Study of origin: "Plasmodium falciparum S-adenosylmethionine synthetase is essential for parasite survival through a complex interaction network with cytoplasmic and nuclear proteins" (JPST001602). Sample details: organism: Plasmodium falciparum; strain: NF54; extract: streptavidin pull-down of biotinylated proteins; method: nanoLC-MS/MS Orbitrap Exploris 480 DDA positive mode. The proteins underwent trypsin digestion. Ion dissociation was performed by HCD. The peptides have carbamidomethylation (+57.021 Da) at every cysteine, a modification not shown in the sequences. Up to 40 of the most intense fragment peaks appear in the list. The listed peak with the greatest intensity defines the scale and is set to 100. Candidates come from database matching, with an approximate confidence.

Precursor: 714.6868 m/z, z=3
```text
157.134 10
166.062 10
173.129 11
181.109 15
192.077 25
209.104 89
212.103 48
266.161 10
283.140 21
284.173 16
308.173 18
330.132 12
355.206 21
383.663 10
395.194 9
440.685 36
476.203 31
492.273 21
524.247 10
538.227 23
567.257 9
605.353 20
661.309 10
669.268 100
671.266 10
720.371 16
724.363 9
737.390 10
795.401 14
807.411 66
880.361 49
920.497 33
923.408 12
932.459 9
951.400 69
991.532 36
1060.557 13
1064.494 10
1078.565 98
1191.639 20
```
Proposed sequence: AHVDDMPNALSALSDLHAHK (high)
Error: +2.9 ppm
Bonds covered: 17 of 19
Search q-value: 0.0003
Cleavage: one end was not made by the enzyme
Order taken from the database: A1-H2, H19-K20
Annotated peaks: 284.17 is y2; 355.21 is y3; 492.27 is y4; 605.35 is y5; 720.37 is y6; 807.41 is y7; 920.50 is y8; 991.53 is y9; 1078.57 is y10; 1191.64 is y11; 737.39 is y14^2+; 209.10 is b2; 308.17 is b3; 212.10 is b4^2+; 538.23 is b5; 669.27 is b6; 383.66 is b7^2+; 880.36 is b8; 440.69 is b8^2+; 951.40 is b9; 476.20 is b9^2+; 1064.49 is b10; 266.16 is y2-H2O; 1060.56 is y10-H2O; 567.26 is b11-H2O^2+; 181.11 is a2; 923.41 is a9; 283.14 is internal PNA; 330.13 is internal VDD